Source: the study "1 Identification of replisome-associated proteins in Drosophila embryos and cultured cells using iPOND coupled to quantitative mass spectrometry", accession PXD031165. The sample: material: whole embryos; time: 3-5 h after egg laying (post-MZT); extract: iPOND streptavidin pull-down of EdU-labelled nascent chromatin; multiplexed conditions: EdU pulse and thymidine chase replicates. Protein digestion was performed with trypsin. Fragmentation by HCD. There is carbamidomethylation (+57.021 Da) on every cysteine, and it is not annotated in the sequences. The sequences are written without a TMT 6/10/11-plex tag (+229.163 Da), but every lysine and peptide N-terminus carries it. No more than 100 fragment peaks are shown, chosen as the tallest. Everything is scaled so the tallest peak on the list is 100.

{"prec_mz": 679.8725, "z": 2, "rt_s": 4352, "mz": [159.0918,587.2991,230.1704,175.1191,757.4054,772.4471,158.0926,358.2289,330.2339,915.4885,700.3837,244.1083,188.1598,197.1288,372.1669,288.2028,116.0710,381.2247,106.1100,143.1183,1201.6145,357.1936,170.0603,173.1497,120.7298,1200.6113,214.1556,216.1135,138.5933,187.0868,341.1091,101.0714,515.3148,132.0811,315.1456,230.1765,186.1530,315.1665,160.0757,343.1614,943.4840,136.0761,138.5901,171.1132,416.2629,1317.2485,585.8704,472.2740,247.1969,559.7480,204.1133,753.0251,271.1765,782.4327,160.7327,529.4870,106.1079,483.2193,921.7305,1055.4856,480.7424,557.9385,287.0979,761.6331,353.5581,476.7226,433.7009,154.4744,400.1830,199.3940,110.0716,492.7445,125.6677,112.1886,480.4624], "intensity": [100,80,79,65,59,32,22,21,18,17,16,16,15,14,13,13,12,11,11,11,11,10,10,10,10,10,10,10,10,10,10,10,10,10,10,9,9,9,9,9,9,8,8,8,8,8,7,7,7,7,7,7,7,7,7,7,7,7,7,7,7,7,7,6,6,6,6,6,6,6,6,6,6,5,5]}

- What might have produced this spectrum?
  QGGDLGWQIR
Match confidence: 99%

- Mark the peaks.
  * 101.07 = Q immonium
* 143.12 = LG-CO internal
* 158.09 = y1-NH3
* 159.09 = W immonium
* 171.11 = LG internal
* 175.12 = y1
* 216.11 = GW-CO internal
* 230.17 = tag ion
* 244.11 = GW internal
* 271.18 = y2-NH3
* 288.20 = y2
* 315.15 = WQ internal
* 330.23 = a1
* 343.16 = GGDL internal
* 357.19 = LGW internal
* 358.23 = b1
* 372.17 = GWQ internal
* 416.26 = y3
* 472.27 = b3
* 492.74 = y9-NH3^2
* 587.30 = b4
* 700.38 = b5
* 757.41 = b6
* 772.45 = y6
* 915.49 = a7
* 943.48 = b7